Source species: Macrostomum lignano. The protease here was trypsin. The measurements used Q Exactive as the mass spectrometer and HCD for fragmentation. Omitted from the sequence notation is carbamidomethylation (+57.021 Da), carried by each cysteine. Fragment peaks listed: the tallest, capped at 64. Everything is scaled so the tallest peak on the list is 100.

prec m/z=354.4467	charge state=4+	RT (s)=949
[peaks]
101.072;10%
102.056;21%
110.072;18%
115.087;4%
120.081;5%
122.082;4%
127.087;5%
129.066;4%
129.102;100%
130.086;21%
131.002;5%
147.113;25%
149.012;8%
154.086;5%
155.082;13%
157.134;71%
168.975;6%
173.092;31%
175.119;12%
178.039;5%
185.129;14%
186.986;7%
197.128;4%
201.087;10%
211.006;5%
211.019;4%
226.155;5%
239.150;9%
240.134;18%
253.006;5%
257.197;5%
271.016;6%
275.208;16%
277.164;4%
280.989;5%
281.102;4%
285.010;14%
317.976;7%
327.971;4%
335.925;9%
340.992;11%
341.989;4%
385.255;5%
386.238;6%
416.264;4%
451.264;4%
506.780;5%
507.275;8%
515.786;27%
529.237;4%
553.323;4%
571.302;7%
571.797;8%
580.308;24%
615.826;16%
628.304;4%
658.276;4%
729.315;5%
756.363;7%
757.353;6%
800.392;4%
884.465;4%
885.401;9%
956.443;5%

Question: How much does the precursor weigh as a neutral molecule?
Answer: The expression (m/z − 1.00728) × 4 evaluates to 1413.758 Da.

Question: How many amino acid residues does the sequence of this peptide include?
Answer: 12 residues long.

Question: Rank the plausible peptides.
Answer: ALAEERENVQKK, probability 99%

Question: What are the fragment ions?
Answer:
147.113,y1
275.208,y2
451.264,y7 2+
515.786,y8 2+
580.308,y9 2+
615.826,y10 2+
185.129,b2
129.102,y1-H2O
130.086,y1-NH3
257.197,y2-H2O
385.255,y3-H2O
386.238,y3-NH3
506.780,y8-H2O 2+
507.275,y8-NH3 2+
571.302,y9-H2O 2+
571.797,y9-NH3 2+
157.134,a2
529.237,internal EREN
101.072,imm. Q
102.056,imm. E

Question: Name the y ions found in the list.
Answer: y1, y2, y7, y8, y9 and y10.